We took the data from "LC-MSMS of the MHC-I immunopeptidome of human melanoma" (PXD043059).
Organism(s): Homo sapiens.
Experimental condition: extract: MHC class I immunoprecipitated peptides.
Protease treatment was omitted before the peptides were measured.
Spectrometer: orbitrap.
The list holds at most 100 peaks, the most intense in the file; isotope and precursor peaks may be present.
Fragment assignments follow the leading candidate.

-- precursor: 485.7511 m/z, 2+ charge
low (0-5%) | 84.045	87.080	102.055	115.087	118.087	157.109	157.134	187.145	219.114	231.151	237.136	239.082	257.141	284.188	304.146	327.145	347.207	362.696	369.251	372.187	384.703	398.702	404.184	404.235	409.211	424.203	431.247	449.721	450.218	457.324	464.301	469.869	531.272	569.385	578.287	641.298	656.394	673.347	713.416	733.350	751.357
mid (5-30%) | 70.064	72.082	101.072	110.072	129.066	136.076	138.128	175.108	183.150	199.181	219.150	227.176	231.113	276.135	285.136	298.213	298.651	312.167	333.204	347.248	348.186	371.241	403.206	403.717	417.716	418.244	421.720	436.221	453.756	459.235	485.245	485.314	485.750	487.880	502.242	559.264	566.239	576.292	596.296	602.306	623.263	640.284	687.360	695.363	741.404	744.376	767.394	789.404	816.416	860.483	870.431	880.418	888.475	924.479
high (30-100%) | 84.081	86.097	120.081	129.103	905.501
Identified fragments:
  118.087 y1
  175.108 y2
  312.167 y3
  459.235 y4
  596.296 y5
  298.651 y5++
  695.363 y6
  348.186 y6++
  421.720 y7++
  129.066 b2
  276.135 b3
  398.702 b7++
  101.072 a2
  485.750 prec++
  531.272 int FVHF
  72.082 immonium V
  110.072 immonium H
  120.081 immonium F
Sequence: GAFVHFHGV
Conf.: 99%
Modifications: none | Chemical formula: C47H63N13O10 | Precursor error: +5.7 ppm | Matched intensity: 26% | Cleavages seen: 7 of 8 | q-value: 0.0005 | Source protein: Adiponectin receptor protein 2 (ADIPOR2, Q86V24) | Position in protein: 358-366 | Organism: Homo sapiens